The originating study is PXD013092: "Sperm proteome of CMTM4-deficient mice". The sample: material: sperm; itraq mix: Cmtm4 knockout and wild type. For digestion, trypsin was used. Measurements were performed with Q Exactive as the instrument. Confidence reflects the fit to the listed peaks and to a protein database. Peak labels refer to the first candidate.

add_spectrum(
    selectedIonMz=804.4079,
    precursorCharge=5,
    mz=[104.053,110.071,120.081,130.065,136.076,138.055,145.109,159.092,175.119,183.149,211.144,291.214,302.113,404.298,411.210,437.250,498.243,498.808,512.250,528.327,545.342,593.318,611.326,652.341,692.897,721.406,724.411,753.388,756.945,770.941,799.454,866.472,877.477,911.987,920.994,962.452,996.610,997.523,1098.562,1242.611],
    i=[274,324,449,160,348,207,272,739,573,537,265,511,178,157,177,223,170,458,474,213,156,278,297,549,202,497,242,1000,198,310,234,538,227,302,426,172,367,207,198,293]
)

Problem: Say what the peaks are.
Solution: y1+ (175.119); y3+ (437.250); y5+ (652.341); y6+ (753.388); y7+ (866.472); y8+ (997.523); y9+ (1098.562); y11+ (1242.611); b2+ (411.210); b3+ (498.243); b4+ (611.326); b5+ (724.411); b6+ (996.610); b6++ (498.808); b9++ (692.897); b10++ (721.406); b11++ (770.941); b12++ (799.454); b4-H2O+ (593.318); b14-H2O++ (877.477); b15-H2O++ (920.994); PL-CO internal (183.149); PL internal (211.144); WD internal (302.113); PLWD internal (512.250); Imm-M (104.053); Imm-H (110.071); Imm-F (120.081); Imm-Y (136.076); Imm-W (159.092); cleaved tag (145.109)

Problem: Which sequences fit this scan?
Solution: (+144.10)-EHSLIK(+144.10)PYQGVGSSSMPLWDFQGSTMLTSQYVR (99%)